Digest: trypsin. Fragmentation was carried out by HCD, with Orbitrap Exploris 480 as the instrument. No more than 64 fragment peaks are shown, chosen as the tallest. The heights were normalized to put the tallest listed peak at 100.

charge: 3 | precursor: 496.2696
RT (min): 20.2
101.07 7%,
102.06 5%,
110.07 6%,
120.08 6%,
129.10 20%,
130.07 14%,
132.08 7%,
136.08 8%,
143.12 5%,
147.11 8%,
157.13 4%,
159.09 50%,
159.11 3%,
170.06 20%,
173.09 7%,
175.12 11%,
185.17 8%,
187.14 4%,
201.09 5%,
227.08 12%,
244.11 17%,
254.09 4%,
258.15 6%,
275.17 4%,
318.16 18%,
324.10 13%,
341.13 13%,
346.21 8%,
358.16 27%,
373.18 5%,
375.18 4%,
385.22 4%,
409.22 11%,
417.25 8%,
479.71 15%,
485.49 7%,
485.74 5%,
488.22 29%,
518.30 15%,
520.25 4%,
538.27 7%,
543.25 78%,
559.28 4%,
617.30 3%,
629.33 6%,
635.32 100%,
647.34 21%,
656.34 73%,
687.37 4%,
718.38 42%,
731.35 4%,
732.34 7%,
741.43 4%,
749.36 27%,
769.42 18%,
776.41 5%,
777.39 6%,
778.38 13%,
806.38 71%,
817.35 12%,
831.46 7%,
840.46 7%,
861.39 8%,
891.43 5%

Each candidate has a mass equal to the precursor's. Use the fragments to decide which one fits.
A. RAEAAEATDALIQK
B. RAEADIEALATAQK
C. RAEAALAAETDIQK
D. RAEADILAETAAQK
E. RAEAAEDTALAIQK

Candidate D. Matched b and y ions by option: 2 for A, 7 for B, 2 for C, 13 for D and 2 for E.

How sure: secure
Peak labels: 101.07: Q immonium | 102.06: E immonium | 129.10: y(1)-H2O | 147.11: y(1) | 258.15: y(2)-NH3 | 275.17: y(2) | 346.21: y(3) | 385.22: b(7)++ | 417.25: y(4) | 518.30: y(5) | 543.25: b(5) | 629.33: y(6)-H2O | 647.34: y(6) | 656.34: b(6) | 718.38: y(7) | 741.43: a(7) | 769.42: b(7) | 831.46: y(8) | 840.46: b(8)
Likely also present: WGNPEAYR, 2+, precursor 496.74. Ions: 175.12: y(1) | 244.11: b(2) | 358.16: b(3) | 409.22: y(3) | 538.27: y(4) | 635.32: y(5) | 749.36: y(6) | 806.38: y(7)